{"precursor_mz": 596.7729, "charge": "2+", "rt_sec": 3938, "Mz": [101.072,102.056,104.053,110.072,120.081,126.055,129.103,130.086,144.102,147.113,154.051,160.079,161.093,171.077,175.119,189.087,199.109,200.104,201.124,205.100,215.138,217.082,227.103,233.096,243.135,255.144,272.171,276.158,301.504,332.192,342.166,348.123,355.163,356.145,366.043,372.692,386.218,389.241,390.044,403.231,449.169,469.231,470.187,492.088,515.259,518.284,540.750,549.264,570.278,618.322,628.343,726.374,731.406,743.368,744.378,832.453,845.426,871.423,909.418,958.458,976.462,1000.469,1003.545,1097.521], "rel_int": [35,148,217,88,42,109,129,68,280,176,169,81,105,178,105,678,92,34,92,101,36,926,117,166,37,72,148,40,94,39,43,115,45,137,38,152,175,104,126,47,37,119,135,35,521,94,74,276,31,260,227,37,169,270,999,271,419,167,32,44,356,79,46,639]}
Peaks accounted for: y1 +K 147.113 | y2 +Q(deam) 276.158 | y3 +L 389.241 | y4 +E 518.284 | y6 +PE 744.378 | y6^2 372.692 | y7 +T 845.426 | y8 +M 976.462 | b2 +SE 217.082 | b3 +M 348.123 | b4 +T 449.169 | y1-H2O 129.103 | y1-NH3 130.086 | y6-H2O 726.374 | y8-H2O 958.458 | a2 189.087 | internal TP 199.109 | internal MT-CO 205.100 | internal EL-CO 215.138 | internal PE 227.103 | internal MT 233.096 | internal EL 243.135 | internal PEE 356.145 | internal PEEL 469.231 | imm(E) 102.056 | imm(M) 104.053
Putative peptide: SEMTPEELQ(deam)K
Match confidence: very high, 99%
Modifications: deamidation on Q9; Formula: C49H81N11O21S; Precursor error: -1.4 ppm; Matched intensity: 51%; Measured neutral mass: 1191.531 Da

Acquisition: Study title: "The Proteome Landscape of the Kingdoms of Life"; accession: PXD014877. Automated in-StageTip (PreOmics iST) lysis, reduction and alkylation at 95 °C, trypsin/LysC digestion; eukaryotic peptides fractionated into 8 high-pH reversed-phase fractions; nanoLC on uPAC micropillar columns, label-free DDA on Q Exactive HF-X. The sample: organism: Gallus gallus; fraction: high-pH fraction 7. The protease used was trypsin. The peptide ions were fragmented by HCD.